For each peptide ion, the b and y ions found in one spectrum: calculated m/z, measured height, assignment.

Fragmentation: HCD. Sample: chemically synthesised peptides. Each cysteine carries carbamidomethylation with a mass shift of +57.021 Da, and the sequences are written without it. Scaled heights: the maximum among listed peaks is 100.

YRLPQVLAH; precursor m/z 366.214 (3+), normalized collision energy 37
	156.077 Th, 100 y1
	320.172 Th, 58 b2
	433.256 Th, 40 b3
	227.114 Th, 32 y2
	340.198 Th, 10 y3
	658.367 Th, 7 b5
	439.266 Th, 4 y4
	530.309 Th, 1 b4
	217.132 Th, 1 b3++
	160.589 Th, 1 b2++

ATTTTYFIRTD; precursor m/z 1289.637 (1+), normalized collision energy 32
	1055.552 Th, 100 b9
	1156.600 Th, 61 b10
	651.346 Th, 54 y5
	391.194 Th, 39 y3
	786.367 Th, 33 b7
	476.235 Th, 29 b5
	814.409 Th, 25 y6
	915.457 Th, 22 y7

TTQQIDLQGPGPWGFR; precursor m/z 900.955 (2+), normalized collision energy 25
	873.437 Th, 100 y8
	1229.606 Th, 57 y11
	816.415 Th, 40 y7
	1001.495 Th, 37 y9
	459.220 Th, 28 b4
	800.415 Th, 24 b7
	1342.690 Th, 24 y12
	379.209 Th, 23 y3
	572.304 Th, 21 b5
	1114.579 Th, 19 y10
	1470.749 Th, 13 y13
	687.331 Th, 12 b6
	928.473 Th, 12 b8
	985.495 Th, 10 b9
	175.119 Th, 10 y1
	662.341 Th, 9 y5
	799.907 Th, 8 y14++
	331.161 Th, 6 b3
	322.187 Th, 5 y2
	719.362 Th, 3 y6
	203.103 Th, 3 b2
	735.878 Th, 3 y13++
	1422.701 Th, 2 b13
	850.431 Th, 2 y15++
	565.288 Th, 1 y4
	1139.569 Th, 1 b11
	1598.807 Th, 1 y14
	1626.791 Th, 1 b15
	1479.723 Th, 1 b14